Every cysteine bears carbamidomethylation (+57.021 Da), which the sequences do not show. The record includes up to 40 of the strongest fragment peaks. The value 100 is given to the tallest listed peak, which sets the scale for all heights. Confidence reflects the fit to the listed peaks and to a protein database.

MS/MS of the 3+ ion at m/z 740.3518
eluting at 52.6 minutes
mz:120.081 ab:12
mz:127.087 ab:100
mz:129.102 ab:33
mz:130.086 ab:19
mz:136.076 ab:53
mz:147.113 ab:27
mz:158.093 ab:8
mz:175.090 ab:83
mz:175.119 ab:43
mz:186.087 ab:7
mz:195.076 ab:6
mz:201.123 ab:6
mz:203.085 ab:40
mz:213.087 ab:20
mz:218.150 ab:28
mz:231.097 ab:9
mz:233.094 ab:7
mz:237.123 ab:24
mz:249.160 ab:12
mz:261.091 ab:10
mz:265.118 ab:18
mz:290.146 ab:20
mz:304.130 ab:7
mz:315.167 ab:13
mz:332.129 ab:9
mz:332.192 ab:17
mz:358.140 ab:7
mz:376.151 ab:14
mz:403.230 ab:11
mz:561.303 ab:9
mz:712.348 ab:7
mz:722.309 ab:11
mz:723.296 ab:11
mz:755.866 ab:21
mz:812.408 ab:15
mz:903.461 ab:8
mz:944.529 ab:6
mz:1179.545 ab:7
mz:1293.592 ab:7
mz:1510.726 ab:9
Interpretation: AMETYLSSYNDRNLSAANAK - near certain
Modified residues: none; Chemical formula: C93H147N27O34S; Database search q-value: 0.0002; Source protein: Uncharacterized protein (TDE_1642, Q73M67); Observed mass: 2218.034 Da; Residues the ladder does not order: A1-M2, T4-Y5, S8-D11, R12-L14, S15-A16
Matched peaks: 147.113: y1, 218.150: y2, 332.192: y3, 403.230: y4, 561.303: y6, 944.529: y9, 712.348: y13++, 1510.726: y14, 755.866: y14++, 812.408: y15++, 203.085: b2, 332.129: b3, 129.102: y1-H2O, 130.086: y1-NH3, 201.123: y2-NH3, 315.167: y3-NH3, 175.090: a2, 304.130: a3, 158.093: int. AN-CO, 186.087: int. AN, 213.087: int. ET-H2O, 231.097: int. ET, 233.094: int. ME-CO, 237.123: int. TY-CO, 261.091: int. ME, 265.118: int. TY, 136.076: Y immonium

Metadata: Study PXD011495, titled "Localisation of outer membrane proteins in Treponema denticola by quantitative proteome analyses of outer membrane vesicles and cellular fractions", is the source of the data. Source organism: Treponema denticola ATCC 35405. Sample conditions: strain: ATCC 35405. Cleaved with trypsin. Which instrument? Q Exactive.